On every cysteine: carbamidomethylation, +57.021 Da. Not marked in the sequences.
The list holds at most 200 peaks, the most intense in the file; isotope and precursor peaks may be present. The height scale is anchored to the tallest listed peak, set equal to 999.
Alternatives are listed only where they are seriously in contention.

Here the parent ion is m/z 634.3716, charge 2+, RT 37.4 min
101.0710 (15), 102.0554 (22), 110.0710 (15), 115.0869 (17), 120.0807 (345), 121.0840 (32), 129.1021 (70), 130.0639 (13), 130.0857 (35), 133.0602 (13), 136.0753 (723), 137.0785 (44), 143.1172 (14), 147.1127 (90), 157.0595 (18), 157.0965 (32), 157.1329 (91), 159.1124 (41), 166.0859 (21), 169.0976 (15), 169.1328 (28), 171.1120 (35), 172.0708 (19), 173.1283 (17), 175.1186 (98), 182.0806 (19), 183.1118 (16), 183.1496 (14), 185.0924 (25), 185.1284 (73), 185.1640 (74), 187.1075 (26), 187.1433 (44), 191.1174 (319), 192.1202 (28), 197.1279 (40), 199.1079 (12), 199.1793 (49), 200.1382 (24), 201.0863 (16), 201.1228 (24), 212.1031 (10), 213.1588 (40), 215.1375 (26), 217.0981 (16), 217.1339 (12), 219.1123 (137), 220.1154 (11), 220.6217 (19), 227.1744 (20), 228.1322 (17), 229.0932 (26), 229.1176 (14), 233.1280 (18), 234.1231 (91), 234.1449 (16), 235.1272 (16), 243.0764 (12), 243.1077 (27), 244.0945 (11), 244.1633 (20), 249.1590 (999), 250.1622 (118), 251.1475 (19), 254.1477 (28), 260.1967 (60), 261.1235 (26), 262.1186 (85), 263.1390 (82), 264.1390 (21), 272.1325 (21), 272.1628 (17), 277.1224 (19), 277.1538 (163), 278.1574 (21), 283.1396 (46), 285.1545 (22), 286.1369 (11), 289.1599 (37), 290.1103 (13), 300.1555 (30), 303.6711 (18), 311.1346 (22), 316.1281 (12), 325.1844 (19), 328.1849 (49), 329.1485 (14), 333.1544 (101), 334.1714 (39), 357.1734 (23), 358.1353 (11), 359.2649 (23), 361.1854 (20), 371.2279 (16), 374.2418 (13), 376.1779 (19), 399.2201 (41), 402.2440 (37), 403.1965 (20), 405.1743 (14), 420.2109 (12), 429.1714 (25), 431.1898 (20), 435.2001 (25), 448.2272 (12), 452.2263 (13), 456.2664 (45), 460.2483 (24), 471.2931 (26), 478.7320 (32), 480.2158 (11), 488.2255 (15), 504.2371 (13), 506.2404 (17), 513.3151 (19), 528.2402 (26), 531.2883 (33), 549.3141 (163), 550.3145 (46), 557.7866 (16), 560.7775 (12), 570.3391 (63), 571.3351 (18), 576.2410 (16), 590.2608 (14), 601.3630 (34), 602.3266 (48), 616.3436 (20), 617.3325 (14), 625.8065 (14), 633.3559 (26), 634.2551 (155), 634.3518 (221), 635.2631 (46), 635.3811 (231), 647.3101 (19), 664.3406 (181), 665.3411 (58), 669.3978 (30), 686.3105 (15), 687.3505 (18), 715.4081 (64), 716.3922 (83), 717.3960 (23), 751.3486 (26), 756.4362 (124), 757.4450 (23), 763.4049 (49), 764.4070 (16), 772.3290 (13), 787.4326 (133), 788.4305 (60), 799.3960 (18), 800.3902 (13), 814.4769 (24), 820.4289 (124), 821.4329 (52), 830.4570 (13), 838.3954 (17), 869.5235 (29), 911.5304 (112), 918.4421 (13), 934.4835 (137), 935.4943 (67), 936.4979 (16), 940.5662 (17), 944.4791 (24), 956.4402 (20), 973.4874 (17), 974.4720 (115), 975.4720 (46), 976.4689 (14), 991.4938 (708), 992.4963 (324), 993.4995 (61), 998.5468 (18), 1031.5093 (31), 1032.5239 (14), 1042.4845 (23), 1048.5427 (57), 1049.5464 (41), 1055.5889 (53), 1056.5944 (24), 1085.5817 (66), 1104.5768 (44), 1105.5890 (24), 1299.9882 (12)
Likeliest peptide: VLDAISVGPQLR, 0.90
PTMs: none
Elemental formula: C56H98N16O17
Monoisotopic mass: 1266.7296 Da
Intensity explained: 7%
Backbone bonds with an ion: 8 of 11
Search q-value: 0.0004
Precursor neutral mass: 1266.729 Da
Peak annotations: 175.1186 -> y1 | 513.3151 -> y4 | 570.3391 -> y5 | 669.3978 -> y6 | 756.4362 -> y7 | 869.5235 -> y8 | 940.5662 -> y9 | 1055.5889 -> y10 | 213.1588 -> b2 | 328.1849 -> b3 | 399.2201 -> b4 | 185.1640 -> a2 | 371.2279 -> a4 | 101.0710 -> Imm-Q | 757.4450 -> y7 M+1 | 1056.5944 -> y10 M+1
Probably mixed in: YIGNGVDFLNR, charge 2, m/z 634.33; its peaks: 277.1538 -> b2 | 289.1599 -> y2 | 402.2440 -> y3 | 549.3141 -> y4 | 664.3406 -> y5 | 763.4049 -> y6 | 820.4289 -> y7 | 991.4938 -> y9 | 1104.5768 -> y10

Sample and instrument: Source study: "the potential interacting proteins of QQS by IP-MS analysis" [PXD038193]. Organism of origin: Arabidopsis thaliana. The sample: material: anthers; time: flower stage 12-15; genotype: QQS overexpression (35S:QQS-GFP); extract: anti-GFP immunoprecipitation. Cleavage enzyme: trypsin. Measured on LTQ (HCD).